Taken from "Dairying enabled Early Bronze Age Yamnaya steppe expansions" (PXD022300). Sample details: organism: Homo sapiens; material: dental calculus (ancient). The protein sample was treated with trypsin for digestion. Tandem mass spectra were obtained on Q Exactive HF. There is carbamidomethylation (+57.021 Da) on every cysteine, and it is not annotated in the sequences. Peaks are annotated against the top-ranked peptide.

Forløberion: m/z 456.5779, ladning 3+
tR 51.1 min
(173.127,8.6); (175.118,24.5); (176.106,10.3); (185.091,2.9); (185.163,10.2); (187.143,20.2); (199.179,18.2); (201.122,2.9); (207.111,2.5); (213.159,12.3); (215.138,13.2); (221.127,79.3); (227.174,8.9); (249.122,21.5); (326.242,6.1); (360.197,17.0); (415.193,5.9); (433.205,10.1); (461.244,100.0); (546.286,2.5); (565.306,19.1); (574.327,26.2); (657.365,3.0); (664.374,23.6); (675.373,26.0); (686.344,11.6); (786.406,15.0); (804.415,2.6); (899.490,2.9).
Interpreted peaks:
m/z 175.118: y1
m/z 360.197: y3
m/z 461.244: y4
m/z 574.327: y5
m/z 675.373: y6
m/z 804.415: y7
m/z 249.122: b2
m/z 657.365: y6-H2O
m/z 786.406: y7-H2O
m/z 899.490: y8-H2O
m/z 433.205: b4-H2O
m/z 546.286: b5-H2O
m/z 221.127: a2
m/z 187.143: int. TL-CO
m/z 215.138: int. TL
Suggested sequence: TFTTLETLTNAR, probability 0.99
Molecular formula: C59H98N16O21; Monoisotopic mass: 1366.7092 Da; Error: +1.9 ppm; Cleavages seen: 7 of 11; Observed mass: 1366.712 Da; Residues the ladder does not order: T1-F2, T3-L5, N10-A11